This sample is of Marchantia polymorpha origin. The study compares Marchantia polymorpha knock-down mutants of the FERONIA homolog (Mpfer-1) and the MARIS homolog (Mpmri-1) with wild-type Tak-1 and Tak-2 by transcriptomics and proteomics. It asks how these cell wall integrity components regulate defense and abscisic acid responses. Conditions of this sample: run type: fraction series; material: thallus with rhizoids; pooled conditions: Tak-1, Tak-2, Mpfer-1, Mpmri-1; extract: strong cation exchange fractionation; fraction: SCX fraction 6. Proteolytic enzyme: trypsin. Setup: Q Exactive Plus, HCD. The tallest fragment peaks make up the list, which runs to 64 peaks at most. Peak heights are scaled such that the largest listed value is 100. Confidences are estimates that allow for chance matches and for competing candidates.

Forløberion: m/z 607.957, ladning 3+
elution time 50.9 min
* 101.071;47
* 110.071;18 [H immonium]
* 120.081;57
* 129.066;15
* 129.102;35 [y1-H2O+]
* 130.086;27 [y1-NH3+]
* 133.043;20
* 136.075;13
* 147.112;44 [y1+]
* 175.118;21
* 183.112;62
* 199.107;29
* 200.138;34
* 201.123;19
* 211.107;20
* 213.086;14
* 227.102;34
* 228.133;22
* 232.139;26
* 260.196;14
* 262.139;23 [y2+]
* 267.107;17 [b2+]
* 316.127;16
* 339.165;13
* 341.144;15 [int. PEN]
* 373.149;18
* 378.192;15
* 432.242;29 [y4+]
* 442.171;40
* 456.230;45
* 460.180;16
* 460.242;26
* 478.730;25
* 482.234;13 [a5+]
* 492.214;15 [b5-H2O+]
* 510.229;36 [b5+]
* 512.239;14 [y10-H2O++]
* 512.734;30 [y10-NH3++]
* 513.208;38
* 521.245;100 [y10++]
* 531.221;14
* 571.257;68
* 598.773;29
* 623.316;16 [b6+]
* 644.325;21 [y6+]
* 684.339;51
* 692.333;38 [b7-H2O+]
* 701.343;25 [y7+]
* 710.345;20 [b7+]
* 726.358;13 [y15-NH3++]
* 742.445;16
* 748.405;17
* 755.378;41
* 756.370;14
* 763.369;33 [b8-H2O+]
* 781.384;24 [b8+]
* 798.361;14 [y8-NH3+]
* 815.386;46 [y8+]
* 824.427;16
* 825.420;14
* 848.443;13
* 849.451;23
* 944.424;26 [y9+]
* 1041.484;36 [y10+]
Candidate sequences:
  EHSGVLSAPENGPDGLDK [high]
PTMs: none | Calculated mass: 1820.8541 Da | Bonds covered: 12 of 17 | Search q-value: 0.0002 | Species: Marchantia polymorpha | Measured neutral mass: 1820.849 Da